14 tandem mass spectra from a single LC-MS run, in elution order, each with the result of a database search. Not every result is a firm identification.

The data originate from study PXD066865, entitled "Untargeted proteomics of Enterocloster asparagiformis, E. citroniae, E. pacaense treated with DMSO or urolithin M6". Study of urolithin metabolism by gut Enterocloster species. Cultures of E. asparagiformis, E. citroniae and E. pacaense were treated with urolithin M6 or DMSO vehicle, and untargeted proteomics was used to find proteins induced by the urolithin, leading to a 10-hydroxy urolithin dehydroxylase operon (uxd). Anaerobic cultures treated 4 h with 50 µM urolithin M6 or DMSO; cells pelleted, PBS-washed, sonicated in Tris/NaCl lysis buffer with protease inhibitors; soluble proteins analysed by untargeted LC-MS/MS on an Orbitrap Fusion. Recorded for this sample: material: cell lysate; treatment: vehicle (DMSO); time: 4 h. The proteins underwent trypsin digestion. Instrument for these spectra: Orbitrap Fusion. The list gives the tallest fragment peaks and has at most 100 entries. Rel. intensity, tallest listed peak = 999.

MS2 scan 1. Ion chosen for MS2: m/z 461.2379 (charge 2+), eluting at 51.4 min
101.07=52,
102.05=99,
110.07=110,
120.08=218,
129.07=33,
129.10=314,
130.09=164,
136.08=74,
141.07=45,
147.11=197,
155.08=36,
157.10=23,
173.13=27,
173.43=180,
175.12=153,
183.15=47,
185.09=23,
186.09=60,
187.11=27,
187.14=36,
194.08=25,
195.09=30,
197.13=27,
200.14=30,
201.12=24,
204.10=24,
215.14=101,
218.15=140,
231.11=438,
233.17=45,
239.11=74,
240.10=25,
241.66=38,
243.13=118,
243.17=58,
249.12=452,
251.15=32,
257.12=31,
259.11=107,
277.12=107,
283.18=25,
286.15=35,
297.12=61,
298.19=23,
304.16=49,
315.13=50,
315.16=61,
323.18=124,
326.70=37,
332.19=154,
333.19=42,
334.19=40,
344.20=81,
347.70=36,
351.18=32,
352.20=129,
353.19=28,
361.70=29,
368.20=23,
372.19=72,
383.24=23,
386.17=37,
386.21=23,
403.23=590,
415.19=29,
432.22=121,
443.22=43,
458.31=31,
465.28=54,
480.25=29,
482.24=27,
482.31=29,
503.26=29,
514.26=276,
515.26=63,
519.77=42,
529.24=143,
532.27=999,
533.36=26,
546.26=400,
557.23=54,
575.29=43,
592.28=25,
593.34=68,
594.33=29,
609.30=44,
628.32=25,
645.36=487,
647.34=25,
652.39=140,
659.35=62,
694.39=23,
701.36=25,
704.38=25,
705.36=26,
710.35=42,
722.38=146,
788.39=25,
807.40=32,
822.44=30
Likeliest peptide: EFIEANAK, probability 0.98
Monoisotopic mass: 920.4603 Da; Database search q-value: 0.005; Neutral mass: 920.461 Da; Order taken from the database: E1-F2
Annotated peaks: 102.05 [a1], 120.08 [imm(F)], 129.10 [y1-H2O], 130.09 [y1-NH3], 147.11 [y1], 186.09 [int AN], 200.14 [y2-H2O], 201.12 [y2-NH3], 215.14 [int IE-CO], 218.15 [y2], 243.13 [int IE], 249.12 [a2], 257.12 [int ANA], 259.11 [b2-H2O], 277.12 [b2], 297.12 [int EAN-H2O], 315.13 [int EAN], 315.16 [y3-NH3], 323.18 [y6(2+)], 332.19 [y3], 372.19 [b3-H2O], 386.17 [int EANA], 403.23 [y4], 514.26 [y5-H2O], 532.27 [y5], 628.32 [y6-NH3], 645.36 [y6]

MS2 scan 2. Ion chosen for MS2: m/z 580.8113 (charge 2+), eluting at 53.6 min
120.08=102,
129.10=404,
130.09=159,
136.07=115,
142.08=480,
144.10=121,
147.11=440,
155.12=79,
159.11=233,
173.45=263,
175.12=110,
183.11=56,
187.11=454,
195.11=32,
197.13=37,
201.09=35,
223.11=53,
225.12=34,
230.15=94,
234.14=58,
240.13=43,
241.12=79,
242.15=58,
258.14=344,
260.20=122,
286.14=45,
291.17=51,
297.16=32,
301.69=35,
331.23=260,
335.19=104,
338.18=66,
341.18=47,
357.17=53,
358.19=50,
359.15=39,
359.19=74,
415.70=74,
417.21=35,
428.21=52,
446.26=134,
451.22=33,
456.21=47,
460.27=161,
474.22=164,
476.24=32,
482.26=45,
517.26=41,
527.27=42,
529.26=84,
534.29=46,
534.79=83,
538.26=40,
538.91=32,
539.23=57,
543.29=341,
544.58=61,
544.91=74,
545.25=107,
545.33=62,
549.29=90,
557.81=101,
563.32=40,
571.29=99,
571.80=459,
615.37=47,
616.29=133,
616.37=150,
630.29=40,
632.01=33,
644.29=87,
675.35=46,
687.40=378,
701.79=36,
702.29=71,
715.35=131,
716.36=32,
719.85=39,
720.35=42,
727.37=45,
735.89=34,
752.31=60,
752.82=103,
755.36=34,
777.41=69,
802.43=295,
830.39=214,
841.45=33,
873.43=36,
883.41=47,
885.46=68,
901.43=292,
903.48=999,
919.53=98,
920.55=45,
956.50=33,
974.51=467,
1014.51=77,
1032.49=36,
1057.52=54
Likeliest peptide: ISDKAEADALK, probability 0.50
Neutral mass: 1159.608 Da
Annotated peaks: 129.10 [y1-H2O], 130.09 [y1-NH3], 147.11 [y1], 183.11 [b2-H2O], 258.14 [b5(2+)], 260.20 [y2], 331.23 [y3], 358.19 [b7(2+)], 359.19 [y7(2+)], 415.70 [b8(2+)], 446.26 [y4], 451.22 [b9(2+)], 571.80 [precursor-H2O(2+)], 715.35 [b7], 830.39 [b8], 873.43 [a9], 883.41 [b9-H2O], 901.43 [b9], 1014.51 [b10]

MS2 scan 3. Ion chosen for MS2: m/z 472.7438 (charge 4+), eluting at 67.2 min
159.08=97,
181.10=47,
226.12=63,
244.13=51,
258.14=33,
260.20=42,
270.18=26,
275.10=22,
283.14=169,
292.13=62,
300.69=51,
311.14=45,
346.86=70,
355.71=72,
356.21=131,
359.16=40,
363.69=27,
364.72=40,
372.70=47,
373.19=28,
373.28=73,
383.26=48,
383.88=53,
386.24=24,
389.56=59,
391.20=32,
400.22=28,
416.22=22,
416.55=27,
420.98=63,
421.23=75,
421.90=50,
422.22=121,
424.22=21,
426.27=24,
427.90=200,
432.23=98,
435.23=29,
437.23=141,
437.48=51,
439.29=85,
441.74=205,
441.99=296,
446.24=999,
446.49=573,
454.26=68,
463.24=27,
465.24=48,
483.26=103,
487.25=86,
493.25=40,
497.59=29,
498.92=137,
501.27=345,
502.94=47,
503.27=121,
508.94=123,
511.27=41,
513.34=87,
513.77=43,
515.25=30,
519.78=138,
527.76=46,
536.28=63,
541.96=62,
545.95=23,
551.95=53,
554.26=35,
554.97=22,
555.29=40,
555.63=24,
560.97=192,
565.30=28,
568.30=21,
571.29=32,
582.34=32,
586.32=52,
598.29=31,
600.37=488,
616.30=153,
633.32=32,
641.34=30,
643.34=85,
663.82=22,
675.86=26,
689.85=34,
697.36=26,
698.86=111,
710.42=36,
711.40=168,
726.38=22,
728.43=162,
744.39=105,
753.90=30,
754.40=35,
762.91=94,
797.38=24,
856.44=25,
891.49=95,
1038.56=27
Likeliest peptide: unknown
Neutral mass: 1886.946 Da

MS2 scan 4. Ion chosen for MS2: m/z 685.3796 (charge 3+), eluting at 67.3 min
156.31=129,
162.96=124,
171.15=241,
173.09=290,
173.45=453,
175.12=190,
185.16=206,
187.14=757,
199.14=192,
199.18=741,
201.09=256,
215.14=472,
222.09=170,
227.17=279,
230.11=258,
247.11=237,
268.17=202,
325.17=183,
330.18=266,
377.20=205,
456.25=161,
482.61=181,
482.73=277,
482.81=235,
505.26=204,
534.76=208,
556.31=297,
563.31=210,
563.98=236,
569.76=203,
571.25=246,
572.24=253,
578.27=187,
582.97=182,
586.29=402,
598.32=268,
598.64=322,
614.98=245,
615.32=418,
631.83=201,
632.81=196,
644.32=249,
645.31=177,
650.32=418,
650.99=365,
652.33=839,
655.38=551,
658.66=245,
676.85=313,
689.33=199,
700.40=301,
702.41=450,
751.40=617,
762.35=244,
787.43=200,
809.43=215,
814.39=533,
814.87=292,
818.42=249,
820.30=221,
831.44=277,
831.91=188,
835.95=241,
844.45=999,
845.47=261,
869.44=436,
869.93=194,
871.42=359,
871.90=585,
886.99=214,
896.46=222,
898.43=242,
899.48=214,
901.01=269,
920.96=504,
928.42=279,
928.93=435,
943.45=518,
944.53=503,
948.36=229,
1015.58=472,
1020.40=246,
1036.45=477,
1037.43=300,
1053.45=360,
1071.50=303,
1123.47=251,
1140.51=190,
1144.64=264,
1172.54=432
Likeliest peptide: KQEVAVQQQALEAEINKK, probability 0.75
Neutral mass: 2053.117 Da
Annotated peaks: 456.25 [b8(2+)], 556.31 [b5], 563.31 [y10-H2O(2+)], 655.38 [b6], 676.85 [b12(2+)], 702.41 [y6], 831.44 [y7], 899.48 [y16(2+)], 944.53 [y8], 1015.58 [y9]

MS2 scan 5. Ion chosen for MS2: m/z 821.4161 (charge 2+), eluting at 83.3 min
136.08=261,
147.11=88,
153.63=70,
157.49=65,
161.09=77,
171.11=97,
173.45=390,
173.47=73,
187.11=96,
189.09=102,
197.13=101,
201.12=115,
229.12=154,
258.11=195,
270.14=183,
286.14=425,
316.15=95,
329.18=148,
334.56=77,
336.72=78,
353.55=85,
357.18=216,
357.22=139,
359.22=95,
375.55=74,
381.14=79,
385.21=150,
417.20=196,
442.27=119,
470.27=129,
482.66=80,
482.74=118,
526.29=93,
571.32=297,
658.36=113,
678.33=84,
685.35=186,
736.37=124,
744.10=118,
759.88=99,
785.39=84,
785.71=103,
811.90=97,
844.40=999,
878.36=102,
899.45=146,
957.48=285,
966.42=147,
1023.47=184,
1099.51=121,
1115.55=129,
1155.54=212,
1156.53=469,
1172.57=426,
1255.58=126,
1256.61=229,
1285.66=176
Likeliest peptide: no peptide assigned
Neutral mass: 1640.818 Da

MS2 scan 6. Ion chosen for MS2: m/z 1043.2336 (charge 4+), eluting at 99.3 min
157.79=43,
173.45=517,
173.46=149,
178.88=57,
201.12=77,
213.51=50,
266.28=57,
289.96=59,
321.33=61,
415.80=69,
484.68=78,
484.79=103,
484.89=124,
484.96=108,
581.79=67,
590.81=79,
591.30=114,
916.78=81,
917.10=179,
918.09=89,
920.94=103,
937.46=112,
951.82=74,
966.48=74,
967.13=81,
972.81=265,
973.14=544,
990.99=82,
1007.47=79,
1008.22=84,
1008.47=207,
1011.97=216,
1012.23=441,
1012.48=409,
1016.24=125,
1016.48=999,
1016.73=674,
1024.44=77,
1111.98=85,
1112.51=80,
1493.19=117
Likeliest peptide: no peptide assigned
Neutral mass: 4168.905 Da

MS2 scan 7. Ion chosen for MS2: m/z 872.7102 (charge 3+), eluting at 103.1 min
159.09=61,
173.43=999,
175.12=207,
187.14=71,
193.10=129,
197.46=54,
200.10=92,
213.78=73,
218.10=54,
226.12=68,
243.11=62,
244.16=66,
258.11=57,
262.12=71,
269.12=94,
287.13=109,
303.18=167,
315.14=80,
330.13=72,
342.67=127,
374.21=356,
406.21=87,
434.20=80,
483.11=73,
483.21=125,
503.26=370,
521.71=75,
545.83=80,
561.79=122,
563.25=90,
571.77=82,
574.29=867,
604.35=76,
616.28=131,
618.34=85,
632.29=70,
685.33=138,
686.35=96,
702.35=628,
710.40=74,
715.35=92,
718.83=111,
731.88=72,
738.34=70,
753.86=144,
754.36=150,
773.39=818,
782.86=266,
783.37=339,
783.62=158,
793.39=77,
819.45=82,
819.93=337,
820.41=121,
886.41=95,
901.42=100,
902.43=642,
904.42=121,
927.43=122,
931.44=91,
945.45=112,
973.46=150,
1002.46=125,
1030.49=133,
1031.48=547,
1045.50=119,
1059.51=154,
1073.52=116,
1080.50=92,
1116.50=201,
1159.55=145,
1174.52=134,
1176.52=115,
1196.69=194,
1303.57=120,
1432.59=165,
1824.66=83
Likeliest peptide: ATNFEEVC[+58.0055]LGYNQEEAQEEAQR, probability 0.90
Protein match: NADPH-dependent glutamate synthase (gltA, A0ABV1DFQ2); Organism: Enterocloster hominis; Neutral mass: 2615.109 Da
Annotated peaks: 175.12 [y1], 269.12 [b3-H2O], 287.13 [b3], 303.18 [y2], 374.21 [y3], 406.21 [a4], 434.20 [b4], 503.26 [y4], 563.25 [b5], 632.29 [y5]

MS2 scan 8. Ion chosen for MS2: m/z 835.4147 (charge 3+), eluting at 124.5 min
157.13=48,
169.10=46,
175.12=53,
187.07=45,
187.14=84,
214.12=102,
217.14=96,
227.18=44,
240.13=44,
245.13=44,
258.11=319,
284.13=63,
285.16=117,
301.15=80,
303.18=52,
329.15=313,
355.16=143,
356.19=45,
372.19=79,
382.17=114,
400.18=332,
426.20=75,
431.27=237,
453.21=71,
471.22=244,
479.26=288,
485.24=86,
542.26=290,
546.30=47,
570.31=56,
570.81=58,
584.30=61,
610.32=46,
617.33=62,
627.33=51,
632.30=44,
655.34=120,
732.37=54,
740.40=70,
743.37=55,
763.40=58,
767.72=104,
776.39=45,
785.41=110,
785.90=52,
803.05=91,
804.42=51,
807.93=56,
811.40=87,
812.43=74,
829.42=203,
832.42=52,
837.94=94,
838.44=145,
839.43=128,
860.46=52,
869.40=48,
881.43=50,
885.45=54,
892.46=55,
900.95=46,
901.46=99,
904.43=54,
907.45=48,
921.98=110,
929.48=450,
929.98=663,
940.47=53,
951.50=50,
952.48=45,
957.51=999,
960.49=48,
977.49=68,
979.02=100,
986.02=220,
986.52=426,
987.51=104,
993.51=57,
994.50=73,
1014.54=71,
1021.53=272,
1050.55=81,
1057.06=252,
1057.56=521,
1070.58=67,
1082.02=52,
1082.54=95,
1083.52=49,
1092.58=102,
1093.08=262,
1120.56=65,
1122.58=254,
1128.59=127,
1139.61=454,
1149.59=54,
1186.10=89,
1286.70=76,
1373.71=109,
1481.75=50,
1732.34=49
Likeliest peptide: unknown
Neutral mass: 2503.222 Da

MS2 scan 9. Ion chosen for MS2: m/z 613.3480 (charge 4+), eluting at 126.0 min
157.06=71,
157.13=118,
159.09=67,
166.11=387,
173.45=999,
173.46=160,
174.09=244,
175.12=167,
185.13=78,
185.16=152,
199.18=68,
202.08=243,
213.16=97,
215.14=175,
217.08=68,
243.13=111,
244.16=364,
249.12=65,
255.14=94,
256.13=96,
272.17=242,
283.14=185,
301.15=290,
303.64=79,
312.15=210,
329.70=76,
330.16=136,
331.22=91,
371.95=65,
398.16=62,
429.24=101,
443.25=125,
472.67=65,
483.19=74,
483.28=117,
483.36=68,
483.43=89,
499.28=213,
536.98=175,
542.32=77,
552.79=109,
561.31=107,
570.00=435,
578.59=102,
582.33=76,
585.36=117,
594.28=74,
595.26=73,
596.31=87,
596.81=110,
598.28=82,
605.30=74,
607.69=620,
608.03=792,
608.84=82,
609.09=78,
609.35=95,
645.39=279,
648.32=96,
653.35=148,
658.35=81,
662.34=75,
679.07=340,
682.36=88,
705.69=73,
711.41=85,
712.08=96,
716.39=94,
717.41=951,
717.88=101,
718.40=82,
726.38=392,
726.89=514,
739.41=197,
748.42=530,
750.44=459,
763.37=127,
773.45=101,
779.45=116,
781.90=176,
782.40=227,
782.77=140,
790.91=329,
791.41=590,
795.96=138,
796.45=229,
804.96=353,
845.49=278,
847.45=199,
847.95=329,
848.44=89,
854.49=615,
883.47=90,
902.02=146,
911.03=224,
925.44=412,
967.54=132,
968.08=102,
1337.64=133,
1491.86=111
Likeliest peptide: NSVDTLIVIPNDRLLEIVDRR, probability 0.99
Monoisotopic mass: 2449.3653 Da; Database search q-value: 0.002; Neutral mass: 2449.363 Da; Order taken from the database: P10-D12, R13-E16, I17-D19
Annotated peaks: 166.11 [y2(2+)], 174.09 [a2], 175.12 [y1], 185.16 [int IV-CO], 202.08 [b2], 213.16 [int IV], 215.14 [int TL], 217.08 [int DT], 243.13 [int LE], 283.14 [b3-H2O], 301.15 [b3], 312.15 [int DTL-H2O], 329.70 [y5(2+)], 330.16 [int DTL], 331.22 [y2], 398.16 [b4-H2O], 443.25 [int DTLI], 499.28 [y12(3+)], 536.98 [y13(3+)], 570.00 [y14(3+)], 585.36 [y9(2+)], 596.31 [int PNDRL], 607.69 [y15(3+)], 608.03 [y15(3+) M+1], 608.84 [precursor-H2O(4+)], 609.09 [precursor-NH3(4+)], 645.39 [y16(3+)], 679.07 [y17(3+)], 717.41 [y18(3+)], 739.41 [y12-H2O(2+)], 748.42 [y12(2+)], 750.44 [y19(3+)], 779.45 [y20(3+)], 795.96 [y13-H2O(2+)], 796.45 [y13-NH3(2+)], 804.96 [y13(2+)], 845.49 [y14-H2O(2+)], 854.49 [y14(2+)], 902.02 [y15-H2O(2+)], 911.03 [y15(2+)]

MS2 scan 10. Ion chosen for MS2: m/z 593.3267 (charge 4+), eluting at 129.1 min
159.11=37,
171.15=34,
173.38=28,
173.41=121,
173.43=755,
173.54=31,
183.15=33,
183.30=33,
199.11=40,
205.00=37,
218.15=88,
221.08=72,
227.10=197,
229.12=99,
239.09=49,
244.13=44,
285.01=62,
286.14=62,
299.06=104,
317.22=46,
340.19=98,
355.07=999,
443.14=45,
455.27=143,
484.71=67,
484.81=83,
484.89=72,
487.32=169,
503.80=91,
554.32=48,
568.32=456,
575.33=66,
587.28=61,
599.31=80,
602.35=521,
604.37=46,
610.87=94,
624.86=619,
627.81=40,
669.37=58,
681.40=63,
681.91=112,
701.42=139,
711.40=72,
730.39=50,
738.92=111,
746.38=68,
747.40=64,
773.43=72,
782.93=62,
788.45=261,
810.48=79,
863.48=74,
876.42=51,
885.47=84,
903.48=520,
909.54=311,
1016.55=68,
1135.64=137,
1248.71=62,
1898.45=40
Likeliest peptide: no reliable match
Neutral mass: 2369.278 Da

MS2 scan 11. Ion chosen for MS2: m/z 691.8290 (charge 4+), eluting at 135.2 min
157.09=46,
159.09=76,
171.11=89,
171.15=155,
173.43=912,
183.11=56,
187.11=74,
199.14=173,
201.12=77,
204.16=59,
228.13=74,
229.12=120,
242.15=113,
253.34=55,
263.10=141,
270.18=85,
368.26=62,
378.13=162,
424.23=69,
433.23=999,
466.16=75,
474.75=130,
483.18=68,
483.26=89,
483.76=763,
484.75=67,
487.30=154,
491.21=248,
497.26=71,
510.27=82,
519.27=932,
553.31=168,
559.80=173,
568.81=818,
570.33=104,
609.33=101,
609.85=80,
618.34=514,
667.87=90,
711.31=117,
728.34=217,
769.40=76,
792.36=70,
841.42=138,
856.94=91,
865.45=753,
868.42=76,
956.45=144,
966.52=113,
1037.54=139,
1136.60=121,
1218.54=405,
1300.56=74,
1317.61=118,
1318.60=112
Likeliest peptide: not identified
Neutral mass: 2763.287 Da

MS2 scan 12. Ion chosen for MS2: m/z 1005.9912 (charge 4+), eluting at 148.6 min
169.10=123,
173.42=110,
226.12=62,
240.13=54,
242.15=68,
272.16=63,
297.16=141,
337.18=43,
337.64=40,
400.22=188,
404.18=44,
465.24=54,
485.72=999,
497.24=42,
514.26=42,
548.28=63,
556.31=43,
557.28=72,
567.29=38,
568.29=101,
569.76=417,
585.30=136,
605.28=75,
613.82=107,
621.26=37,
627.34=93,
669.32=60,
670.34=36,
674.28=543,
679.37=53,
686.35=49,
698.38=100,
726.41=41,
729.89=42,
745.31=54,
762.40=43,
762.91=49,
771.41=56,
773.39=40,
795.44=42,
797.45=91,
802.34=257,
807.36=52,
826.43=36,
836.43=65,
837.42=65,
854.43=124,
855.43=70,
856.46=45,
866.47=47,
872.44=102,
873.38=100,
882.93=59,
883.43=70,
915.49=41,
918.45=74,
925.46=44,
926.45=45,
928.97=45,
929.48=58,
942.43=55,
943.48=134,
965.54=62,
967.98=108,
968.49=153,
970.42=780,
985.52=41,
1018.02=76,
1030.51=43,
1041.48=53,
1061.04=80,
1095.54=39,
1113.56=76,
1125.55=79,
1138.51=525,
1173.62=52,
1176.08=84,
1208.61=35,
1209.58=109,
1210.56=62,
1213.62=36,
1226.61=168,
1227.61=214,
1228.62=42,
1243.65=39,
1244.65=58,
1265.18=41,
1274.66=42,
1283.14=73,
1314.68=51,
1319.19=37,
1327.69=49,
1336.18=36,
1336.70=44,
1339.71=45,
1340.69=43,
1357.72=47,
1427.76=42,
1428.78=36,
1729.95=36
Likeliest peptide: SALQNATSVASTLLTTESVVANIKEPAPAMPAAPDMGGM(ox)Y, probability 0.40; SALQNATSVASTLLTTESVVANIKEPAPAMPAAPDM(ox)GGMY, probability 0.30; SALQNATSVASTLLTTESVVANIKEPAPAM(ox)PAAPDMGGMY, probability 0.20
Same sequence; the site is what is uncertain.
Protein match: Chaperonin GroEL (groL, A0A3E2VRF1); Organism: Enterocloster citroniae; Neutral mass: 4019.936 Da
Annotated peaks, taking the likeliest candidate: 272.16 [b3], 400.22 [b4], 497.24 [b5-NH3], 514.26 [b5], 567.29 [b6-H2O], 585.30 [b6], 669.32 [b7-NH3], 686.35 [b7], 773.39 [b8], 854.43 [b9-H2O], 855.43 [b9-NH3], 872.44 [b9], 915.49 [a10], 925.46 [b10-H2O], 926.45 [b10-NH3], 943.48 [b10], 1030.51 [b11], 1113.56 [b12-H2O], 1227.61 [b13-NH3], 1244.65 [b13], 1265.18 [b25(2+)], 1339.71 [b14-H2O], 1340.69 [b14-NH3], 1357.72 [b14]

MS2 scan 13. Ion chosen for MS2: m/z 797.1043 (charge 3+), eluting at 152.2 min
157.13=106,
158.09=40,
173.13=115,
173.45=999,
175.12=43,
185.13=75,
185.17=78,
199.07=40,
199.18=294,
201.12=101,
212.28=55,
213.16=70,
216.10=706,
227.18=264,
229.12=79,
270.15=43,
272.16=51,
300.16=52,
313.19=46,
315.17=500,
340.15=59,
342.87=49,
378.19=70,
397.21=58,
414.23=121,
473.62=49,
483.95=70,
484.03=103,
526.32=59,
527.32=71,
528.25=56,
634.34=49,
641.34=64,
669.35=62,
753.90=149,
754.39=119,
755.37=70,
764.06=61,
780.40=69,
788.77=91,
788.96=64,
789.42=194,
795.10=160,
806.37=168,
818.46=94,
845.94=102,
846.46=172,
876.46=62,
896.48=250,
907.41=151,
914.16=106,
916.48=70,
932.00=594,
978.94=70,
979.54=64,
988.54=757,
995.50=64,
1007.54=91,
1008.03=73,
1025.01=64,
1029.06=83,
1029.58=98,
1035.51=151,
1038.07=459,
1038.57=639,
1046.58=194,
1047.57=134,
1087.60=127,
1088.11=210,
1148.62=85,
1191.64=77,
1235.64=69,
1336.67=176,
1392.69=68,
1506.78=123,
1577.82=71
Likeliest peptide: DLGGALIFFITYVAMLFIATGR, probability 0.25; VPYMLVLGEKEAAEGAITVRSR, probability 0.05
Another sequence also explains some of the peaks.
Neutral mass: 2388.291 Da
Annotated peaks, taking the likeliest candidate: 158.09 [y1-NH3], 175.12 [y1], 201.12 [a2], 229.12 [b2], 916.48 [b9-H2O], 932.00 [y16(2+)], 979.54 [y9], 988.54 [y17(2+)], 1029.58 [b10-H2O], 1047.57 [b10], 1148.62 [b11]

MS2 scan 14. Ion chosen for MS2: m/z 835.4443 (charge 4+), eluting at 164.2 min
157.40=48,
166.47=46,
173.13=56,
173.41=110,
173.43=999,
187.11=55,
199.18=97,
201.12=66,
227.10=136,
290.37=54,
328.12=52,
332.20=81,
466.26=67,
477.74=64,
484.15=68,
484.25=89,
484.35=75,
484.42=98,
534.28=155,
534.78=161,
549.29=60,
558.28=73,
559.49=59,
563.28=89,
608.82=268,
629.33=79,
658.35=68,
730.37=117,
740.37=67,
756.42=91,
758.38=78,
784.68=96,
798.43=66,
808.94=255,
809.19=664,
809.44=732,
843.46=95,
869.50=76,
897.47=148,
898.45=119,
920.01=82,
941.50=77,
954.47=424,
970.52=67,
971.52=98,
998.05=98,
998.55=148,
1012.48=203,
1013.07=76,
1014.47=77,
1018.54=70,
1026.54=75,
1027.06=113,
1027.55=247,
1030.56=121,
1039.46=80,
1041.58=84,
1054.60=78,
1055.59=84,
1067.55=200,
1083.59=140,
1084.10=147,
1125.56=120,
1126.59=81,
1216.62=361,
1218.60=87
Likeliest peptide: unassigned
Neutral mass: 3337.748 Da